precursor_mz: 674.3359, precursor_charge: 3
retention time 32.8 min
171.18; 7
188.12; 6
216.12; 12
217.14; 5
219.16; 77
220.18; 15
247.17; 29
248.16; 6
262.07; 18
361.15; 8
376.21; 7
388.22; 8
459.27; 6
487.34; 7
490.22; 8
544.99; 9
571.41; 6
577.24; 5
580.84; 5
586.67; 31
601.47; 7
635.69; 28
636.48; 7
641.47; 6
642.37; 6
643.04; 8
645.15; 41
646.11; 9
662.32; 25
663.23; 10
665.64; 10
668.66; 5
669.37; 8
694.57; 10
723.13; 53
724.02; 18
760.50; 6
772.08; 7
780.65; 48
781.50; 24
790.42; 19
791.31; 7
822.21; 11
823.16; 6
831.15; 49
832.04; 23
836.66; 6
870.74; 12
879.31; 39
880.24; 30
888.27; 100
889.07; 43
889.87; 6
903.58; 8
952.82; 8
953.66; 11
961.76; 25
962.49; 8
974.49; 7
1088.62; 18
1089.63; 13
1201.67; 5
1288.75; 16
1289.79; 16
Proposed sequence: VFNTDGVSINALKGDNNDK 99%
Calculated mass: 2019.9861 Da
Precursor mass error: -0.1 ppm
Explained intensity: 59%
Cleavages seen: 16 of 18
Protein match: HYR domain-containing protein (Ccel_3197, B8I0G1)
Protein positions: 140-158
Neutral mass: 2019.986 Da
Assigned peaks: 888.27 [y17++], 219.16 [a2+], 723.13 [y14++], 831.15 [y16++], 780.65 [y15++], 645.15 [y12++], 247.17 [b2+], 961.76 [y18++], 662.32 [y6+], 790.42 [y7+], 1088.62 [y10+], 262.07 [y2+], 1289.79 [y12+ isotope], 1288.75 [y12+], 1089.63 [y10+ isotope], 663.23 [y6+ isotope], 694.57 [y13++], 544.99 [y10++], 903.58 [y8+], 361.15 [b3+], 490.22 [y4+], 974.49 [y9+], 791.31 [y7+ isotope], 376.21 [y3+], 601.47 [y11++], 641.47 [y18+++], 1201.67 [y11+], 577.24 [b5+]

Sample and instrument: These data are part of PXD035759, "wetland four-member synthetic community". Sample details: organism: Ruminiclostridium cellulolyticum + Desulfovibrio vulgaris + Methanospirillum hungatei + Methanosaeta concilii; strain: H10 + Hildenborough + JF-1 + GP6; material: cells (quad-culture cell pellet); medium: modified VM medium with 10 g/L cellulose. The peptides result from digestion with trypsin. Measured on LTQ Orbitrap Elite (HCD). Fragment m/z values are accurate only to about 0.5.